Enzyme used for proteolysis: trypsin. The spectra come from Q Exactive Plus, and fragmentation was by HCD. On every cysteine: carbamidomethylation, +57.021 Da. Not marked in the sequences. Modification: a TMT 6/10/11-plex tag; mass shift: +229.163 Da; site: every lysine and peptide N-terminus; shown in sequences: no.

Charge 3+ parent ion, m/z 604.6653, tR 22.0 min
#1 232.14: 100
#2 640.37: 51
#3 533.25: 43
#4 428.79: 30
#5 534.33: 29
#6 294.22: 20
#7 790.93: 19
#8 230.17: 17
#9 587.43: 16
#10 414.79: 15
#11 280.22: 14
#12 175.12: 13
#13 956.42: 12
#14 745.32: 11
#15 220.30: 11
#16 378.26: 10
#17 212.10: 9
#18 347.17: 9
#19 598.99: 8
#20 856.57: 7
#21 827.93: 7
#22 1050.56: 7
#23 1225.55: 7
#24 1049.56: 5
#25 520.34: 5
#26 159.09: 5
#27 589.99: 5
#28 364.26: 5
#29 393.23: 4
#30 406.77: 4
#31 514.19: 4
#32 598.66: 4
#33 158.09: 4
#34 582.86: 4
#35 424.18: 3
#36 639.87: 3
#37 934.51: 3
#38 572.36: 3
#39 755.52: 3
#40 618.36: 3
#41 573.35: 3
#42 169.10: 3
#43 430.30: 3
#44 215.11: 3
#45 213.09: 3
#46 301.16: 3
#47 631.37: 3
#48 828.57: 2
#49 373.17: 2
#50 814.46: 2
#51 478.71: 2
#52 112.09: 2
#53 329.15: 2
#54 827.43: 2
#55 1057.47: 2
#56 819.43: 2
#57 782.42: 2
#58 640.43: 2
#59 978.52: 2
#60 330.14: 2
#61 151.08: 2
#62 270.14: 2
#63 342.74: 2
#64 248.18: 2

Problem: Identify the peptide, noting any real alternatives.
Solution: KPATPNPDWN[Deamidated]GR
Estimated confidence: 99%

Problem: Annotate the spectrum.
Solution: 112.09 = immonium R-NH3, 158.09 = y1-NH3, 159.09 = immonium W, 169.10 = internal-PA, 175.12 = y1, 212.10 = internal-PN, 213.09 = internal-PD, 215.11 = y2-NH3, 230.17 = whole tag, 232.14 = y2, 270.14 = internal-PAT, 294.22 = b1^2+, 329.15 = y3-H2O, 330.14 = y3-NH3, 342.74 = b2^2+, 347.17 = y3, 373.17 = y6^2+, 378.26 = b3^2+, 424.18 = internal-PNPD, 428.79 = b4^2+, 478.71 = y8^2+, 514.19 = internal-PDWN[Deamidated], 533.25 = y4, 534.33 = b6^2+, 582.86 = b7^2+, 587.43 = b1, 598.66 = precursor-H2O^3+, 598.99 = precursor-NH3^3+, 631.37 = b8-H2O^2+, 640.37 = b8^2+, 745.32 = y6, 755.52 = b3, 790.93 = b10^2+, 828.57 = a4, 856.57 = b4, 956.42 = y8, 1057.47 = y9, 1225.55 = y11

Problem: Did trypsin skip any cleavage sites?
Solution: The peptide contains none.

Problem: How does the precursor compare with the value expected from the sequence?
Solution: m/z (calc) = 604.6650; error = +0.5 ppm.

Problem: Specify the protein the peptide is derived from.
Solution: NAD-dependent epimerase (E8L03_14295, A0ABX6NK30), residues 235 to 246 (other genes whose proteins hold it: 1).

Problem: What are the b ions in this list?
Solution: b1, b2, b3, b4, b6, b7, b8 and b10.